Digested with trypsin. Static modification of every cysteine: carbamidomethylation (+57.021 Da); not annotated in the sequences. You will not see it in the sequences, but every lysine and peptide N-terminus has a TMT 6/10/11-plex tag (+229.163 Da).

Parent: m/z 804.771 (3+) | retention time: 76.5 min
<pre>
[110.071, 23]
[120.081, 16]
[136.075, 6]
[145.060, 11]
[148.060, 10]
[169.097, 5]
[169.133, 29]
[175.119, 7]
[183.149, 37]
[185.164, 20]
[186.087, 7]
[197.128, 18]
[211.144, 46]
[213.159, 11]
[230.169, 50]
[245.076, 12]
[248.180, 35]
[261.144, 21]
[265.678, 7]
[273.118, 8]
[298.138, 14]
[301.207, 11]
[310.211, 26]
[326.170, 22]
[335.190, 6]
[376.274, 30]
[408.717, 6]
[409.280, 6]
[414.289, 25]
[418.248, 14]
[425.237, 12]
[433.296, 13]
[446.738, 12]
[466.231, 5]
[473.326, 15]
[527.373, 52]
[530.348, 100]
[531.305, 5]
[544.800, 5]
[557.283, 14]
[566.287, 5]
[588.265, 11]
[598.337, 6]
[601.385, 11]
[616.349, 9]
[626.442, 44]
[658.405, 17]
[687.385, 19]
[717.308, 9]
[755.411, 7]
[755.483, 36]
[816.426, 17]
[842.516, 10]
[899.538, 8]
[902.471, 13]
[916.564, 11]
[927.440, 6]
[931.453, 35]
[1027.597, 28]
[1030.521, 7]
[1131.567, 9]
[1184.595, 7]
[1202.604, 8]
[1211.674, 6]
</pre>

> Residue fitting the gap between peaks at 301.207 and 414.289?
The gap comes to 113.082. The residue that fits is leucine or isoleucine (L/I), residue mass 113.084.

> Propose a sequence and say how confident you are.
AILVESGQPVEFDEPLVVIE (almost certain, 99%)

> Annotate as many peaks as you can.
120.081 is imm F, 148.060 is y1+, 230.169 is whole tag, 261.144 is y2+, 273.118 is SGQ internal, 301.207 is b1+, 310.211 is PLV internal, 326.170 is PVE internal, 409.280 is PLVV internal, 414.289 is b2+, 527.373 is b3+, 588.265 is PVEFD internal, 626.442 is b4+, 717.308 is PVEFDE internal, 755.483 is b5+, 842.516 is b6+, 899.538 is b7+, 1027.597 is b8+
Probably mixed in: STPTAEDVTAPLVDEGAPGK/3 at m/z 805.10, with 376.274 is y1+, 418.248 is b2+, 433.296 is y2+, 530.348 is y3+, 601.385 is y4+, 616.349 is b4+, 658.405 is y5+, 687.385 is b5+, 816.426 is b6+, 902.471 is y7+, 931.453 is b7+, 1030.521 is b8+, 1131.567 is b9+, 1202.604 is b10+, 1211.674 is y10+